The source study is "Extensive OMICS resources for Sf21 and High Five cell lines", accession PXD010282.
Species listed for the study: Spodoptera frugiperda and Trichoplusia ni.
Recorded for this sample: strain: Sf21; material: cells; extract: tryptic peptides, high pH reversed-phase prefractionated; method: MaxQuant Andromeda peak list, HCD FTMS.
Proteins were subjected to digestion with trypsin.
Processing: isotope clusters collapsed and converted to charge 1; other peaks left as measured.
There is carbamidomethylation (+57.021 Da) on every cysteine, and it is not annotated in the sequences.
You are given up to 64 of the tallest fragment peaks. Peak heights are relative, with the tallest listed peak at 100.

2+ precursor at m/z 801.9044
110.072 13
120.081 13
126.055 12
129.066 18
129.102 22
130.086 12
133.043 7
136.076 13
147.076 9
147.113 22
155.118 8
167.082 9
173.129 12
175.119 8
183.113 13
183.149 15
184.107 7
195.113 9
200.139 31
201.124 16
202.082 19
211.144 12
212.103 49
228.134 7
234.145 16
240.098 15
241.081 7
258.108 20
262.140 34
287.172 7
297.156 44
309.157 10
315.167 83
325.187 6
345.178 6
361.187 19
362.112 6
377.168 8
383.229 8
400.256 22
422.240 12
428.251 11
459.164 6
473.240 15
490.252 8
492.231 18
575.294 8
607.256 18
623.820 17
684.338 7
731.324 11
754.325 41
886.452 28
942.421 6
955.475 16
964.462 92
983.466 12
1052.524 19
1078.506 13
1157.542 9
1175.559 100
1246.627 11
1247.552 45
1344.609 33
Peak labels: y1+ +K (147.113), y2+ +S (234.145), y4+ +EE (492.231), y5+ +D (607.256), y6+ +F (754.325), y8+ +PI (964.462), y9+ +N (1078.506), y10+ +P (1175.559), b2+ +LS (201.124), b3+ +N (315.167), b4+ +L (428.251), y1-H2O+ (129.102), y1-NH3+ (130.086), y3-H2O+ (345.178), y10-H2O+ (1157.542), b2-H2O+ (183.113), b3-H2O+ (297.156), a2+ (173.129), a3+ (287.172), a4+ (400.256), int. LP-CO (183.149), int. PN-CO (184.107), int. NL-CO (200.139), int. SN (202.082), int. LP (211.144), int. PN (212.103), int. NL (228.134), int. PNP (309.157), int. NLP (325.187), int. LPNP (422.240), int. PIFD (473.240), int. PNPIFD (684.338), int. PIFDEE (731.324), F immonium (120.081)
Putative peptide: LSNLPNPIFDEESK [firm, 99%]
Modifications: none
Chemical formula: C71H111N17O25
Monoisotopic mass: 1601.7937 Da
Error: +0.3 ppm
Intensity explained: 65%
Order not fixed by the main ion series: L1-S2, P7-I8